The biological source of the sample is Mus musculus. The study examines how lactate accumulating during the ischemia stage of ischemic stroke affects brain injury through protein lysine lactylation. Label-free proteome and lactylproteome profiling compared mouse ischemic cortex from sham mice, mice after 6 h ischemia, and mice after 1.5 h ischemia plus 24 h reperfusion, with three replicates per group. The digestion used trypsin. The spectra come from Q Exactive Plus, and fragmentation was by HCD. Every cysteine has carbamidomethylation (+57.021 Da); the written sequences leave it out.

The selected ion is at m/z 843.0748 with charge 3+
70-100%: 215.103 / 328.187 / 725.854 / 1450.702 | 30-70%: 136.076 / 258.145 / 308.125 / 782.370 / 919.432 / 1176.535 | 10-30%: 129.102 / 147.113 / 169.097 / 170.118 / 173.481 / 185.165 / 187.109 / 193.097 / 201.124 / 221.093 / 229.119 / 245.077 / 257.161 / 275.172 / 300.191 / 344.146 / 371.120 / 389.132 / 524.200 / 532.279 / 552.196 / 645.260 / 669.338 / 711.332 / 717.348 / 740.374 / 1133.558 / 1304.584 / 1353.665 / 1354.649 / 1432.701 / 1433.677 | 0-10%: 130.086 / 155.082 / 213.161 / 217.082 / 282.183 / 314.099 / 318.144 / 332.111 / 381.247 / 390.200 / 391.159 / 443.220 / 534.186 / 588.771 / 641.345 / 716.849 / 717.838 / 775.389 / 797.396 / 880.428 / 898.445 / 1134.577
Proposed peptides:
1) VDLVDESGYVPGYK(hib)HAGTYDQK	high, 90%
Elemental formula: C113H167N27O39; Calculated mass: 2526.1914 Da; Matched intensity: 78%; Bond coverage: 11 of 21; From protein: Tubulin polymerization-promoting protein (Tppp, Q7TQD2); Location: 192-213; Protein's organism: Mus musculus; Measured neutral mass: 2526.203 Da; Order not shown by the fragments: V1-D2, V4-Y9, P11-Y13, G17-Y19
Marked peaks: 129.102 is y1-18, 130.086 is y1-17, 136.076 is Imm-Y, 147.113 is y1, 155.082 is PG internal, 185.165 is LV-28 internal, 187.109 is a2, 193.097 is GY-28 internal, 201.124 is DL-28 internal, 213.161 is LV internal, 215.103 is b2, 217.082 is ES internal, 221.093 is GY internal, 229.119 is DL internal, 245.077 is DE internal, 257.161 is y2-18, 258.145 is y2-17, 275.172 is y2, 300.191 is a3, 308.125 is SGY internal, 314.099 is DES-18 internal, 318.144 is PGY internal, 328.187 is b3, 332.111 is DES internal, 344.146 is VDE internal, 389.132 is DESG internal, 390.200 is y3, 532.279 is PGYK(hib) internal, 669.338 is PGYK(hib)H internal, 711.332 is y6, 716.849 is y12-18^2+, 717.348 is y12-18^2+ isotope, 725.854 is y12^2+, 740.374 is PGYK(hib)HA internal, 775.389 is y13^2+, 782.370 is y7, 919.432 is y8, 1133.558 is y9, 1432.701 is y12-18, 1433.677 is y12-17, 1450.702 is y12